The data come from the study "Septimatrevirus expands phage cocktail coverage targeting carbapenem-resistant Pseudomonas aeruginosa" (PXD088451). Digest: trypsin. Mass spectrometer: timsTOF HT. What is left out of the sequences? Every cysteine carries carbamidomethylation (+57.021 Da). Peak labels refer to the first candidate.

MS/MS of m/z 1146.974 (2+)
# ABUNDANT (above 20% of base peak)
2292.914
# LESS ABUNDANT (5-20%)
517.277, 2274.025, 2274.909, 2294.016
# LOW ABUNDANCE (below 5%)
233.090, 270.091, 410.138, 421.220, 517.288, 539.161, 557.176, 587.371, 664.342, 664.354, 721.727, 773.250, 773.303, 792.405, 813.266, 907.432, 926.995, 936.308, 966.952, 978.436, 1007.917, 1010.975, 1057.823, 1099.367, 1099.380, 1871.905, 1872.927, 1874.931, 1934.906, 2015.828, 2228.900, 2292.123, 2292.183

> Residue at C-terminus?
Lysine, K.

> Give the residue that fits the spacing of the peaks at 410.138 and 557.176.
It works out to 147.038, which fits methionine (M) with oxidation (residue mass 147.035).

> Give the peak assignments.
y4	517.28
y5	664.34
y6	792.41
y7	907.43
y16 2+	1007.92
b3	410.14
b4	557.18
b6	773.25
b7	936.31
b8	1099.38
b4-H2O	539.16
parent	2292.91

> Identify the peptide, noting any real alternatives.
YDMM(+15.99)TDYYTDADQFPWSK, 85%

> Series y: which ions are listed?
y4, y5, y6, y7 and y16.